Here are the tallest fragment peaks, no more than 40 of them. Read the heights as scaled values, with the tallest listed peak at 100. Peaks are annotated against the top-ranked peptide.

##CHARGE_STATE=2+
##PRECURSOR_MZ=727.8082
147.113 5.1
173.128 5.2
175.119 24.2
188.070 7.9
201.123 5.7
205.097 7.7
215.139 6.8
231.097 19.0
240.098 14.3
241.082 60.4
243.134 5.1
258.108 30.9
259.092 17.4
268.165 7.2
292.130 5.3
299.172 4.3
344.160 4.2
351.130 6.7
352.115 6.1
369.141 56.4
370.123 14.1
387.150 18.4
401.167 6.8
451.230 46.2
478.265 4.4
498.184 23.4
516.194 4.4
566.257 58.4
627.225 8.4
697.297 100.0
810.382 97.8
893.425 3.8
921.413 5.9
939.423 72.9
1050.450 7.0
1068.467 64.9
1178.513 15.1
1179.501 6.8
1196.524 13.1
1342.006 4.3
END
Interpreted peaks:
175.12: y1+ +R
451.23: y3+ +FE
566.26: y4+ +D
697.30: y5+ +M
810.38: y6+ +L
939.42: y7+ +E
1068.47: y8+ +E
1196.52: y9+ +Q
259.09: b2+ +EE
387.15: b3+ +Q
516.19: b4+ +E
921.41: y7-H2O+
1050.45: y8-H2O+
1178.51: y9-H2O+
1179.50: y9-NH3+
241.08: b2-H2O+
369.14: b3-H2O+
370.12: b3-NH3+
498.18: b4-H2O+
627.23: b5-H2O+
231.10: a2+
215.14: int EL-CO
240.10: int EQ-H2O
243.13: int EL
258.11: int EQ
Ranking:
1. EEQEELMDFER 99%
Modified residues: none | Formula: C60H91N15O25S | Error: -0.9 ppm | Intensity explained: 90% | Backbone bonds with an ion: 8 of 10 | Order not shown by the fragments: F9-E10

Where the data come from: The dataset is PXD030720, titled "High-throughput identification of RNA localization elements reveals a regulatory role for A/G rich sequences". Organism: Mus musculus. Recorded for this sample: material: RNA pull-down eluate from differentiated neuronal cell lysate; extract: desthiobiotinylated RNA affinity purification. Proteins were subjected to digestion with trypsin. Note that the instrument was Q Exactive HF. These are deconvoluted peaks, so an ion of higher charge, the precursor included, can appear at its 1+ m/z.